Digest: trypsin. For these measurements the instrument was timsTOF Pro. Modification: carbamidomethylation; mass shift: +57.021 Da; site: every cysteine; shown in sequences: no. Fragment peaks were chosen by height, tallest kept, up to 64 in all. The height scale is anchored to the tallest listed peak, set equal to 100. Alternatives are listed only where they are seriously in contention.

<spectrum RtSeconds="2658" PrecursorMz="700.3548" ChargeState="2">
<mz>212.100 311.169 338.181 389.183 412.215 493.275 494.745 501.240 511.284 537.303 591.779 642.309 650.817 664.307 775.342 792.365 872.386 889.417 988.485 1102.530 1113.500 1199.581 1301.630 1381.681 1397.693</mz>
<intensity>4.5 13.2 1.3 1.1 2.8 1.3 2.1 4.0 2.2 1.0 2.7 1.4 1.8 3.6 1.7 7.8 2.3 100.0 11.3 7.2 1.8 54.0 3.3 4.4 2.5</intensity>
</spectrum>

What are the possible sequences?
{"VTPNVPQYYYR": "99%"}

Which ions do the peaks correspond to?
PN internal (212.100), PNV internal (311.169), y2 (338.181), PQY internal (389.183), b4 (412.215), b5-H2O (493.275), y7 2+ (494.745), y3 (501.240), b5 (511.284), y9-NH3 2+ (591.779), y10-NH3 2+ (642.309), y10 2+ (650.817), y4 (664.307), y5-NH3 (775.342), y5 (792.365), y6-NH3 (872.386), y6 (889.417), y7 (988.485), y8 (1102.530), y9 (1199.581)